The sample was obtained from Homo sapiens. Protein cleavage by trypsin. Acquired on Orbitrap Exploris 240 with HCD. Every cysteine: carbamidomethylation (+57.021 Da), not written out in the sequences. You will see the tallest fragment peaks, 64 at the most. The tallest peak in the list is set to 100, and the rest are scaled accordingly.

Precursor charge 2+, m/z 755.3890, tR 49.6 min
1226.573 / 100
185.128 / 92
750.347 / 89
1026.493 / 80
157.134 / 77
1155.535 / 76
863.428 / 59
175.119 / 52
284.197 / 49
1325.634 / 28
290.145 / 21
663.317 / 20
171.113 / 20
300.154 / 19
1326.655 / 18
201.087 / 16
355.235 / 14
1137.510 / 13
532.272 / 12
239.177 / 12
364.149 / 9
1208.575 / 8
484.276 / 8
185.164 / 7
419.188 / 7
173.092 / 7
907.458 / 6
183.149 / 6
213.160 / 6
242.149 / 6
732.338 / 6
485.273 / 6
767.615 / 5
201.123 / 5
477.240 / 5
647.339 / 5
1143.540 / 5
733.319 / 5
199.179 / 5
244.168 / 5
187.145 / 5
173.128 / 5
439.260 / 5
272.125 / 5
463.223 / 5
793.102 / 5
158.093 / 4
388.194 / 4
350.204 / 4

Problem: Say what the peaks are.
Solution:
175.119 y1
290.145 y2
419.188 y3
532.272 y4
663.317 y5
750.347 y6
863.428 y7
1026.493 y8
1155.535 y9
1226.573 y10
1325.634 y11
185.128 b2
284.197 b3
355.235 b4
484.276 b5
647.339 b6
158.093 y1-NH3
732.338 y6-H2O
733.319 y6-NH3
157.134 a2
171.113 internal-VA
173.092 internal-AE-CO
173.128 internal-LS-CO
185.164 internal-LV-CO
201.087 internal-AE
201.123 internal-LS
213.160 internal-LV
300.154 internal-VAE
364.149 internal-AEY

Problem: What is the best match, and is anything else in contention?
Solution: ALVAEYLSMLEDR
Match probability: 0.99